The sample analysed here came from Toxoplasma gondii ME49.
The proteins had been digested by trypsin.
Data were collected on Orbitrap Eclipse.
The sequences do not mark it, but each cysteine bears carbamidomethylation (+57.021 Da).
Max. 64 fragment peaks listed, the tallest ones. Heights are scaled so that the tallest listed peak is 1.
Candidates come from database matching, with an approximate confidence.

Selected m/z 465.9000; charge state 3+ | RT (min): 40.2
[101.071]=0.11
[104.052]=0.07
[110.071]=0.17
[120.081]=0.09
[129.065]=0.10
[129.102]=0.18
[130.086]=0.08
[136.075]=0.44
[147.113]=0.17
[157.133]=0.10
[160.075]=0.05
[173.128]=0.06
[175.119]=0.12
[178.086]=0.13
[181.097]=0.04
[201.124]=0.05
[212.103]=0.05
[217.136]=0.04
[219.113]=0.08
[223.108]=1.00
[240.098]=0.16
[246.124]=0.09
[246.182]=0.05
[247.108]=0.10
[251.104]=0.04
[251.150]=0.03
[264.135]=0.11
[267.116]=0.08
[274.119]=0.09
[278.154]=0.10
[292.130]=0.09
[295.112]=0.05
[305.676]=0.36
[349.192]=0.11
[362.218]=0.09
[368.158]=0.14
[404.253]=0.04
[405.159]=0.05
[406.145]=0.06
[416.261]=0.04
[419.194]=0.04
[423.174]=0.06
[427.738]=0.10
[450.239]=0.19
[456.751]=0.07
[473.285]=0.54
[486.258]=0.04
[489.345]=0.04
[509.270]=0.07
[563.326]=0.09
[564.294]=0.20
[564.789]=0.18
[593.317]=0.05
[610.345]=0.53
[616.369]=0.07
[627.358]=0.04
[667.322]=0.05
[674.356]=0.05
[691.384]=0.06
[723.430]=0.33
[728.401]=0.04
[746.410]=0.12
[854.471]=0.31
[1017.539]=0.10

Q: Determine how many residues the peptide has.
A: 11 residues in total.

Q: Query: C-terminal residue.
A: R, that is, arginine.

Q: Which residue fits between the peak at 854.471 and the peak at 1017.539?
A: Peak-to-peak difference 163.068; matches tyrosine (Y), residue mass 163.063.

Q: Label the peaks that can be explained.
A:
175.12	y1 +R
416.26	y3 +QI
473.29	y4 +G
610.35	y5 +H
305.68	y5^2
723.43	y6 +L
362.22	y6^2
854.47	y7 +M
427.74	y7^2
1017.54	y8 +Y
509.27	y8^2
251.10	b2 +SY
593.32	y5-NH3
564.79	y9-NH3^2
223.11	a2
251.15	int. LH
264.14	int. YQ-CO
267.12	int. YM-CO
292.13	int. YQ
295.11	int. YM
423.17	int. QYM
101.07	Q immonium
104.05	M immonium
110.07	H immonium
136.08	Y immonium

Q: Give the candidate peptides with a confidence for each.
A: SYQYMLHGQIR 0.99